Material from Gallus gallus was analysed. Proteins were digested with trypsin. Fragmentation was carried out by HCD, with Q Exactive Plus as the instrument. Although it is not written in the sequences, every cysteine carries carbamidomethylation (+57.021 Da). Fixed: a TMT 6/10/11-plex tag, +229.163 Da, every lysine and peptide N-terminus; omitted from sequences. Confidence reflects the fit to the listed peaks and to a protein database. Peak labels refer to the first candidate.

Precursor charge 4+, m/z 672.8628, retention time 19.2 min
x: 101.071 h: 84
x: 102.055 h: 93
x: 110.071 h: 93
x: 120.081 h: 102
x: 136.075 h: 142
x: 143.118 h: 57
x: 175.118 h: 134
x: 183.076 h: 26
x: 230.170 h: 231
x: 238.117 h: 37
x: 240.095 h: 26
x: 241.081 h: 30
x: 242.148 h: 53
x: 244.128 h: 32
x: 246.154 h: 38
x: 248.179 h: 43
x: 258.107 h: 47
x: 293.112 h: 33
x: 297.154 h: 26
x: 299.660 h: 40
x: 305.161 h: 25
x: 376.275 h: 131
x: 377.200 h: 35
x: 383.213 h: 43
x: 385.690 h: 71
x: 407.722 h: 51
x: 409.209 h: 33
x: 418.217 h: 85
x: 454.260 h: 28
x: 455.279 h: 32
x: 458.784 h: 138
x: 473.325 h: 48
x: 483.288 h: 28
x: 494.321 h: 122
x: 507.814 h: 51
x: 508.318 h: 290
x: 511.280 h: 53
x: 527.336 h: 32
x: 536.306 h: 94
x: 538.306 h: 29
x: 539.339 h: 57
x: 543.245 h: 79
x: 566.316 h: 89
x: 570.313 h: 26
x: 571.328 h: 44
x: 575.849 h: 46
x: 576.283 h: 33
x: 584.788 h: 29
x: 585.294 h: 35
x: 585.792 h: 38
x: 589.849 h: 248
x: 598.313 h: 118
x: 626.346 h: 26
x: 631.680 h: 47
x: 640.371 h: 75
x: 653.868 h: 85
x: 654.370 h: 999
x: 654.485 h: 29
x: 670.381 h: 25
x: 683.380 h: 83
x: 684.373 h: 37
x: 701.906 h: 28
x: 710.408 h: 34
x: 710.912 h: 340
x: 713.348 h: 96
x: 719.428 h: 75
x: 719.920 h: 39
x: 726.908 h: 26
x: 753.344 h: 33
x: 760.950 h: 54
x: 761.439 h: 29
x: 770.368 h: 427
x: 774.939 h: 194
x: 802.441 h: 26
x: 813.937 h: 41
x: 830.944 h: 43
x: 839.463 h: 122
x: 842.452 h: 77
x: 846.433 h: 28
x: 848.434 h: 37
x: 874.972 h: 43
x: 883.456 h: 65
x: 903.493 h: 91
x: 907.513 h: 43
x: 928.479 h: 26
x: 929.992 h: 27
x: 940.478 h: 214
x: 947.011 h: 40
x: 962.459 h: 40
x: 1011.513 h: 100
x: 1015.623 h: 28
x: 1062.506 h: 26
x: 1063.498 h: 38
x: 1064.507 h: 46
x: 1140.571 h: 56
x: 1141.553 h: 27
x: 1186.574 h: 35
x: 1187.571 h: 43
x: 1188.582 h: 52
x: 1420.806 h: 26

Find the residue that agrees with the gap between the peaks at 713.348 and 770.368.
Spacing 57.020 -> glycine (G), residue mass 57.021.

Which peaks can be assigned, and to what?
y1 175.118
y2 246.154
y3 383.213
y4 543.245
y6 713.348
y7 770.368
y7++ 385.690
y8 883.456
y9 940.478
y10 1011.513
b4++ 458.784
b5 1015.623
b5++ 508.318
b6++ 589.849
b7++ 654.370
b8 1420.806
b8++ 710.912
b9++ 774.939
b10++ 839.463
b11++ 874.972
b12++ 903.493
y7-NH3 753.344
b8-H2O++ 701.906
b10-NH3++ 830.944
internal QE-H2O 240.095
internal LQ 242.148
internal QE 258.107
internal YE 293.112
Q immonium 101.071
E immonium 102.055
H immonium 110.071
Y immonium 136.075
cleaved tag 230.170

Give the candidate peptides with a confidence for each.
{"KSQNVYELQEAGIGGICHAR": "99%"}

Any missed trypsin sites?
Yes, 1: after K1.